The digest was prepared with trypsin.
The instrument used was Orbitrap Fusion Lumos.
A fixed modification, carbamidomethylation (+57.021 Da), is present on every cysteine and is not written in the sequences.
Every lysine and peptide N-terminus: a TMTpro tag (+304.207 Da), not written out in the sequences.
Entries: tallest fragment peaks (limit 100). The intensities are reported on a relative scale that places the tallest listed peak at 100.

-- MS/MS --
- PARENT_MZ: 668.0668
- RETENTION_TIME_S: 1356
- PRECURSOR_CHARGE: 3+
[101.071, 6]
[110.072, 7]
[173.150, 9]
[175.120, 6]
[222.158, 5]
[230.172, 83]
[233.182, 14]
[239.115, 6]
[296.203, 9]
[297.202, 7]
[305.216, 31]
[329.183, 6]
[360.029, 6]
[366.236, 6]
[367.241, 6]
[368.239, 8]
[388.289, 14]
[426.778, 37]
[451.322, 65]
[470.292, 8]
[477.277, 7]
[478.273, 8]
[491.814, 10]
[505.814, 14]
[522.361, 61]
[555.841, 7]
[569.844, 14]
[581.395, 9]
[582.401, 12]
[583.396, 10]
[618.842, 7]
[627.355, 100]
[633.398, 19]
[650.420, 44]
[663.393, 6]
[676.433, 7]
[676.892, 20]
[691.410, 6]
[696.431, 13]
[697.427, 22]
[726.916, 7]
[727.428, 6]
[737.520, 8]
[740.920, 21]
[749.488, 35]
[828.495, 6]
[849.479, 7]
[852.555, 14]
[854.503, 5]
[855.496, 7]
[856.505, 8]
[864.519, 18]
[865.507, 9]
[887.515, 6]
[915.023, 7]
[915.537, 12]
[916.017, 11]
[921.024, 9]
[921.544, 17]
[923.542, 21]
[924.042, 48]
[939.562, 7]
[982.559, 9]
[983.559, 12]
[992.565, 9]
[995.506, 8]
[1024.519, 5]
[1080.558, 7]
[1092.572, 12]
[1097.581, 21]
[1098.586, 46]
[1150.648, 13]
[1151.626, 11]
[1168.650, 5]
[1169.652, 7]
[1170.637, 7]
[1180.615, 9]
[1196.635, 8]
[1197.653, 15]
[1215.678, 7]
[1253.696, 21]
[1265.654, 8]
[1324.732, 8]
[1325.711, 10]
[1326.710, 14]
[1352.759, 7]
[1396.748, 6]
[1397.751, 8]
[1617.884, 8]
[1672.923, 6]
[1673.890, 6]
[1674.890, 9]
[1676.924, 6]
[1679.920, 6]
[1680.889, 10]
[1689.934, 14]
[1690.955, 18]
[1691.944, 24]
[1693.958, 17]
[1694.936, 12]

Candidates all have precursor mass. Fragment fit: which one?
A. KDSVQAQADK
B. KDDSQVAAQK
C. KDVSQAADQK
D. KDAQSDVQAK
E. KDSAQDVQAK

Answer: E (KDSAQDVQAK). Matched b and y ion counts: 8 for A, 9 for B, 6 for C, 16 for D and 19 for E.

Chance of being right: 99%
What each peak is: y1 +K 451.322 | y2 +A 522.361 | y3 +Q 650.420 | y4 +V 749.488 | y5 +D 864.519 | y6 +Q 992.565 | y8 +SA 1150.648 | y9 +D 1265.654 | b1 +K 737.520 | b2 +D 852.555 | b2(2+) 426.778 | b3(2+) +S 470.292 | b4(2+) +A 505.814 | b5(2+) +Q 569.844 | b6 +D 1253.696 | b6(2+) 627.355 | b7 +V 1352.759 | b7(2+) 676.892 | b8(2+) +Q 740.920 | y3-NH3 633.398 | b6-NH3(2+) 618.842 | Imm-Q 101.071 | whole tag 305.216